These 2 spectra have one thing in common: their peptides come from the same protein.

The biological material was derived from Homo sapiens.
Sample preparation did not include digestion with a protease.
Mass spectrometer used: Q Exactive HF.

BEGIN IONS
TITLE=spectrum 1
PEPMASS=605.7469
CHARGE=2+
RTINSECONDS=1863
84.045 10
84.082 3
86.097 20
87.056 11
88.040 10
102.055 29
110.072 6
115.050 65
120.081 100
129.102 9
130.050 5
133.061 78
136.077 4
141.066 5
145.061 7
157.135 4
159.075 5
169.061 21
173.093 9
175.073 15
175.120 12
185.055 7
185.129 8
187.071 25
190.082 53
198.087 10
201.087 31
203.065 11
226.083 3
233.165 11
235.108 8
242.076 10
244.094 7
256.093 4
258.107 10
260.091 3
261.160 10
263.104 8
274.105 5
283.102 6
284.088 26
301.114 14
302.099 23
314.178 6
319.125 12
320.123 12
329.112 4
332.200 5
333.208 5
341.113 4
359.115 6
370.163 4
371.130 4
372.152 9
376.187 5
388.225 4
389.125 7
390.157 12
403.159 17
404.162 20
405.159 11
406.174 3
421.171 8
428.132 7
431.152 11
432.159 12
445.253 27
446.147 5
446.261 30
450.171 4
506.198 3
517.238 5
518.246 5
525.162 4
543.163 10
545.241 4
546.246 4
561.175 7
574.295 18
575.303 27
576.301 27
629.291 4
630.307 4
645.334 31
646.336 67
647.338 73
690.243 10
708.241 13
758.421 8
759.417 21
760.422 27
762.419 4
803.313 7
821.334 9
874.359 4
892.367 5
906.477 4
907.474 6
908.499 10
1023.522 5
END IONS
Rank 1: DSGEGDFLAEGGG (firm, 99%)
Fragment annotation:
84.045  immonium E-H2O
86.097  immonium L/I
88.040  a1
102.055  immonium E
115.050  y2-H2O
120.081  immonium F
133.061  y2
175.073  a2
185.055  b2-H2O
190.082  y3
203.065  b2
226.083  internal GEG-H2O
242.076  b3-H2O
244.094  internal GEG
258.107  internal AEG
260.091  b3
284.088  internal EGD-H2O
301.114  y4-H2O
302.099  internal EGD
319.125  y4
320.123  internal GDF
372.152  y5-H2O
376.187  internal DFL
389.125  b4
390.157  y5
446.147  b5
543.163  b6-H2O
561.175  b6
690.243  b7-H2O
708.241  b7
803.313  b8-H2O
821.334  b8
874.359  b9-H2O
892.367  b9

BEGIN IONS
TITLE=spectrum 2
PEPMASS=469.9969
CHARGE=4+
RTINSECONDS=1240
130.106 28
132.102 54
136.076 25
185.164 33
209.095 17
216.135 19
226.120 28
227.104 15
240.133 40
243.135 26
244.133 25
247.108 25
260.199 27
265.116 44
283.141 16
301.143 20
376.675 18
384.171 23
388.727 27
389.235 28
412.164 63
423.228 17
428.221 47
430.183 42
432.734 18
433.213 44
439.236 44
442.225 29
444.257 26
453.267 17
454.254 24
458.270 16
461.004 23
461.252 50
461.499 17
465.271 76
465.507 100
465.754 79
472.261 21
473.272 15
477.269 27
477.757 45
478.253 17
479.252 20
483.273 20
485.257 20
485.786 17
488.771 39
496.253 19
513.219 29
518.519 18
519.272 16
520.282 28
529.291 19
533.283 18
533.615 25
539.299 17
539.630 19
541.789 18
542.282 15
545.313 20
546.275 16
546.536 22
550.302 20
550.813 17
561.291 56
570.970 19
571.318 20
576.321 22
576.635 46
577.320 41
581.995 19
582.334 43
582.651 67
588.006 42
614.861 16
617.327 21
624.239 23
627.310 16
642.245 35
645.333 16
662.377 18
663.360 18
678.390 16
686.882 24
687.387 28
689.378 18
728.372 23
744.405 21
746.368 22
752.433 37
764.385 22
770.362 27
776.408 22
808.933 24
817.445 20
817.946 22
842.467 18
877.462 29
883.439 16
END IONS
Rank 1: EYHTEKLVTSKGDKEL (firm, 99%)
Fragment annotation:
132.102  y1
136.076  immonium Y
243.135  y2-H2O
265.116  a2
389.235  y3
412.164  b3-H2O
439.236  y8++
442.225  b7-H2O++
483.273  y13+++
488.771  y9++
496.253  internal HTEK
513.219  b4-H2O
542.282  b9-H2O++
545.313  y10++
561.291  y5
642.245  b5-H2O
689.378  y6
776.408  y7
808.933  b14++
877.462  y8
883.439  b7-H2O

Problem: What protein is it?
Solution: Fibrinogen alpha chain (FGA, P02671).

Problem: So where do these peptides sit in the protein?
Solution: DSGEGDFLAEGGG (21-33), EYHTEKLVTSKGDKEL (427-442).

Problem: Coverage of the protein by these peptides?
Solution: 3% of the sequence (29 out of 866 residues).